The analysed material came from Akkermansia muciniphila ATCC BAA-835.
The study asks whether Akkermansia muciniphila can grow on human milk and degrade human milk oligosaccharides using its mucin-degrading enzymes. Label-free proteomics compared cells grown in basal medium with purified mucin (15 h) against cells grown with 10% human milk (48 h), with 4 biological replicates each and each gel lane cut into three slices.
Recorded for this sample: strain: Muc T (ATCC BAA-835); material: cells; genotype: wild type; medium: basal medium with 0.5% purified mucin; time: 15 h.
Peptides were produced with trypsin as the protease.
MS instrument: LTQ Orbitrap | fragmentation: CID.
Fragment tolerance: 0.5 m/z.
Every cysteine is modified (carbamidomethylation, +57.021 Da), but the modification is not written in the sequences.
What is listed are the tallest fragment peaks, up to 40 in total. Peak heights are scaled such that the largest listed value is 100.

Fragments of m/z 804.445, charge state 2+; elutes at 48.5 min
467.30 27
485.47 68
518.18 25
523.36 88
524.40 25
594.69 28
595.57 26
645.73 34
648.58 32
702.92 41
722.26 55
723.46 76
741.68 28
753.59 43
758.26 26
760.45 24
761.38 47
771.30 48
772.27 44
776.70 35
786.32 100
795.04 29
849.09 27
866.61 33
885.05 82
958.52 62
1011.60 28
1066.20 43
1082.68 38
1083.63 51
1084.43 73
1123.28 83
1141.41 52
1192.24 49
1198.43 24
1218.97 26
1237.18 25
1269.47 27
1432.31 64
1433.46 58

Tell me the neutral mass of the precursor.
(m/z − 1.00728) × 2 = 1606.875 Da.

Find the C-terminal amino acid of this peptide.
Residue: arginine (R).

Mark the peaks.
467.30 y4-H2O+; 485.47 y4+; 760.45 b7+; 761.38 y6+; 1082.68 y9+

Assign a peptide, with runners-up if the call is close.
ALEVLSFSIYNPVR - firm, 99%

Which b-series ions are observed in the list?
b7.